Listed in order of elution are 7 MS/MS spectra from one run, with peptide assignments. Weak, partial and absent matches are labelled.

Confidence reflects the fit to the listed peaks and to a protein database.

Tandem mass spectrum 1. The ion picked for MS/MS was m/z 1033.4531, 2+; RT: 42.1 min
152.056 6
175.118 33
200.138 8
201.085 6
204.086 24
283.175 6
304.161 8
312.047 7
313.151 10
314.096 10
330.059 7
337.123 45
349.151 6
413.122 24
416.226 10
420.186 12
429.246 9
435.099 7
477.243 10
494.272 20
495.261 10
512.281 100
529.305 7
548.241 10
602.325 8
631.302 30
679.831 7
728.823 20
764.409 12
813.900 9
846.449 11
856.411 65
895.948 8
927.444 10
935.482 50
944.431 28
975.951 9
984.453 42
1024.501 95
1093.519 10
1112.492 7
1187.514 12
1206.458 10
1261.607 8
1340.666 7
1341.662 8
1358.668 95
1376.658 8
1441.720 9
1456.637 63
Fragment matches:
175.118 y1
304.161 y2
631.302 y5
856.411 y7
927.444 y8
1024.501 y9
1456.637 y13
728.823 y13 2+
200.138 b2
429.246 b4
1093.519 y10-H3PO4
1261.607 y12-H3PO4
1358.668 y13-H3PO4
679.831 y13-H3PO4 2+
283.175 b3-H2O
512.281 b5-H3PO4
984.453 precursor-H3PO4 2+
First choice: AKTQT(+79.97)PPAS(+79.97)PAPQPTEER (90%) / AKT(+79.97)QTPPAS(+79.97)PAPQPTEER (5%)
The site of the modification is ambiguous.
Measured neutral mass: 2064.892 Da

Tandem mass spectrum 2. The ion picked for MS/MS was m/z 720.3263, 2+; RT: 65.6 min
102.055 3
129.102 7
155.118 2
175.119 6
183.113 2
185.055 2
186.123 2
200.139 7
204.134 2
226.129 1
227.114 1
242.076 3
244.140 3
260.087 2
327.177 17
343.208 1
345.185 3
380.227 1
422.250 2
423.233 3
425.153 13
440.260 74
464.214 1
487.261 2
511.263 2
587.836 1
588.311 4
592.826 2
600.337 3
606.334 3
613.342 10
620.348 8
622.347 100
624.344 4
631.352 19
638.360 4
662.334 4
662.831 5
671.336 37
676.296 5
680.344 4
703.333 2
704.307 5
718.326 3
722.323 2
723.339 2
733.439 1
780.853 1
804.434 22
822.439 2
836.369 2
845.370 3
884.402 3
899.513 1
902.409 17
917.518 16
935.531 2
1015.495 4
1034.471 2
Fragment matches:
175.119 y1
343.208 y3
440.260 y4
718.326 y6
1015.495 y9
244.140 b2
425.153 b3
722.323 b6
422.250 y4-H2O
423.233 y4-NH3
620.348 y6-H3PO4
733.439 y7-H3PO4
917.518 y9-H3PO4
226.129 b2-H2O
227.114 b2-NH3
327.177 b3-H3PO4
511.263 b5-H3PO4
624.344 b6-H3PO4
704.307 b6-H2O
902.409 b8-H3PO4
671.336 precursor-H3PO4 2+
First choice: SRT(+79.97)PSLPT(+79.97)PPAR (95%)
Measured neutral mass: 1438.638 Da

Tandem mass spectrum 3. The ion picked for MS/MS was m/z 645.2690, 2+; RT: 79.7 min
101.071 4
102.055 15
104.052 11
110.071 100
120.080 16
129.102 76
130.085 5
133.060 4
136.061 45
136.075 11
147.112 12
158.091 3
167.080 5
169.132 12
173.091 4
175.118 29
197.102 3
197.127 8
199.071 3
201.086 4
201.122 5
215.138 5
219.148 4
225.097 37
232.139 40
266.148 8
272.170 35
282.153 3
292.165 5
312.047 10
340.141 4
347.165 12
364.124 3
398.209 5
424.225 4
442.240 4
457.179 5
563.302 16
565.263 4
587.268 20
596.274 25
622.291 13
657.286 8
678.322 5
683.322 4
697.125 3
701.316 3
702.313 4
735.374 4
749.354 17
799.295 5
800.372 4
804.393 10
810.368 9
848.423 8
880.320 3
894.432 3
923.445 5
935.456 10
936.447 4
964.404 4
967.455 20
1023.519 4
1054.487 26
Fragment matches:
175.118 y1
232.139 y2
347.165 y3
622.291 y6
735.374 y7
225.097 b2
158.091 y1-NH3
804.393 y8-H3PO4
967.455 y9-H3PO4
1054.487 y10-H3PO4
457.179 b4-H3PO4
197.102 a2
596.274 precursor-H3PO4 2+
110.071 H immonium
120.080 F immonium
136.075 Y immonium
First choice: HSYS(+79.97)LGFADGR (99%)
Measured neutral mass: 1288.523 Da

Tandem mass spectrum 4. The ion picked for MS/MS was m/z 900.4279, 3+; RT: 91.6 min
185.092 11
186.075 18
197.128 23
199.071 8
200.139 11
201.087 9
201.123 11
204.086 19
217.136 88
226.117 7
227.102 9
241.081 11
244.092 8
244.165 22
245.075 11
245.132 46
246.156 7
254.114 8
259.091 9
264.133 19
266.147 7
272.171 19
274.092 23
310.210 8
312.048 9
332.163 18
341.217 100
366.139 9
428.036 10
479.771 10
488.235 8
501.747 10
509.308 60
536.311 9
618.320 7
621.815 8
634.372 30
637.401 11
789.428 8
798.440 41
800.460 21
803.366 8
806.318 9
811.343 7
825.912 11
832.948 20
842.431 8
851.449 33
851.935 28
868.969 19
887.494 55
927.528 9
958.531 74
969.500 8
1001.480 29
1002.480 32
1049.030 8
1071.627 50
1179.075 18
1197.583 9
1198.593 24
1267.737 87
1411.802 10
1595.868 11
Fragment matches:
244.165 y2
341.217 y3
509.308 y5
637.401 y6
800.460 y7
887.494 y8
958.531 y9
479.771 y9 2+
1071.627 y10
536.311 y10 2+
1267.737 y12
634.372 y12 2+
1411.802 y14
1595.868 y16
798.440 y16 2+
245.132 b2
332.163 b3
789.428 y16-H2O 2+
832.948 y17-H3PO4 2+
969.500 y20-H3PO4 2+
1179.075 y25-H3PO4 2+
217.136 a2
185.092 int. PS
197.128 int. PV
266.147 int. PAP
310.210 int. PVL
First choice: LMSSSGTSDAS(+79.97)PSGSPVLASYKPAPPK (95%)
Measured neutral mass: 2698.262 Da

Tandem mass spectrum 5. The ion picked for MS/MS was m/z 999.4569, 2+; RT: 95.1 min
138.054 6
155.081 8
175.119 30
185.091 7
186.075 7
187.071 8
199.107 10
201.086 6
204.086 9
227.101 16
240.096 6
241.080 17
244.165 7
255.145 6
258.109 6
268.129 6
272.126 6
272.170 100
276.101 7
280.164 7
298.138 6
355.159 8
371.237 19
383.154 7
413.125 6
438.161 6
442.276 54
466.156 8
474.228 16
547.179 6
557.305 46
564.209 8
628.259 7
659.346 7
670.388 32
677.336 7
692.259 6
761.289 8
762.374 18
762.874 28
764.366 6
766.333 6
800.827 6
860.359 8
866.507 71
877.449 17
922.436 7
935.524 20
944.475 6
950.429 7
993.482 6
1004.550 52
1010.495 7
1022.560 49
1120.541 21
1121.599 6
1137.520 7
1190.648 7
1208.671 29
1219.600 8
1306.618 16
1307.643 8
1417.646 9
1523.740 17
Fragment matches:
175.119 y1
272.170 y2
371.237 y3
442.276 y4
557.305 y5
670.388 y6
866.507 y8
1120.541 y10
1219.600 y11
1306.618 y12
276.101 b3
564.209 b6
692.259 b7
255.145 y2-NH3
935.524 y9-H3PO4
1022.560 y10-H3PO4
1208.671 y12-H3PO4
1417.646 y13-NH3
547.179 b6-NH3
761.289 b8-H2O
860.359 b9-H2O
187.071 int. DA
First choice: AGM(+15.99)SSNQSVSS(+79.97)PVLDAVPR (98%)
Measured neutral mass: 1996.899 Da

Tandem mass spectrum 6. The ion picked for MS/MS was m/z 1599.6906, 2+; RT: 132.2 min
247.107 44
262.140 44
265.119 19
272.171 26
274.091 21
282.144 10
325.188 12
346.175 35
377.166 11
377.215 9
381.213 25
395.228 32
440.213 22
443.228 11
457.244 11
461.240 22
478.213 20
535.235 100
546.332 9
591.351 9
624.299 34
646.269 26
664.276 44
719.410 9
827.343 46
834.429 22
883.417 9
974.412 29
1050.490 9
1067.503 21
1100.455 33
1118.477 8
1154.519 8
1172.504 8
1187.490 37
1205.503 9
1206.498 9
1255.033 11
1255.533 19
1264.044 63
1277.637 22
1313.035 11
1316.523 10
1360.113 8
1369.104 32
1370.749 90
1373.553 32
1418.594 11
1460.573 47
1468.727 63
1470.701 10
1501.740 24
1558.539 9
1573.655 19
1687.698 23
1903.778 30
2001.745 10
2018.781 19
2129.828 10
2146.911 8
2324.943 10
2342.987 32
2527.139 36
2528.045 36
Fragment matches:
262.140 y2
377.166 y3
478.213 y4
535.235 y5
664.276 y6
827.343 y7
974.412 y8
1558.539 y14
2001.745 y18
2528.045 y23
1313.035 y24 2+
265.119 b2
461.240 b4
646.269 y6-H2O
1100.455 y10-H3PO4
1187.490 y11-H3PO4
1316.523 y12-H3PO4
1373.553 y13-H3PO4
1460.573 y14-H3PO4
1573.655 y15-H3PO4
1687.698 y16-H3PO4
1903.778 y18-H3PO4
2018.781 y19-H3PO4
2342.987 y22-H3PO4
1264.044 y24-H3PO4 2+
1369.104 y26-H3PO4 2+
247.107 b2-H2O
346.175 b3-H2O
443.228 b4-H2O
282.144 int. PSP
325.188 int. PVQ
381.213 int. PSPV
395.228 int. PLPS
440.213 int. PVQD
591.351 int. PLPSPV
624.299 int. PSPVQD
First choice: YTVPLPSPVQDSENLSGESGS(+79.97)FYEGTDDK (75%) / YTVPLPSPVQDSENLSGES(+79.97)GSFYEGTDDK (25%)
The site of the modification is ambiguous.
Measured neutral mass: 3197.367 Da

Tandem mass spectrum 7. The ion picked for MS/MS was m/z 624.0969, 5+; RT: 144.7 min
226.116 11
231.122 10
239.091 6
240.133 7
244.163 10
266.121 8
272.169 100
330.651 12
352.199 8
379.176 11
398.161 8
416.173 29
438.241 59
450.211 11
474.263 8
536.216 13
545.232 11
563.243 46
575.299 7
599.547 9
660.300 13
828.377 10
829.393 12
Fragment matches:
272.169 y2
536.216 y4
416.173 b4
563.243 b5
660.300 b6
330.651 b6 2+
379.176 b7 2+
828.377 b8
450.211 b9 2+
438.241 y4-H3PO4
575.299 y5-H3PO4
352.199 y6-H3PO4 2+
398.161 b4-H2O
545.232 b5-H2O
240.133 int. PAA
266.121 int. HQ
First choice: GDKDFPPAAAQVAHQKPHASM(+15.99)DKHPS(+79.97)PR (90%)
Measured neutral mass: 3115.448 Da

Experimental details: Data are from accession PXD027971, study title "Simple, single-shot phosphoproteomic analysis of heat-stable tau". The study covers Macaca mulatta and Rattus norvegicus. Proteolytic enzyme: trypsin. Instrument: Q Exactive.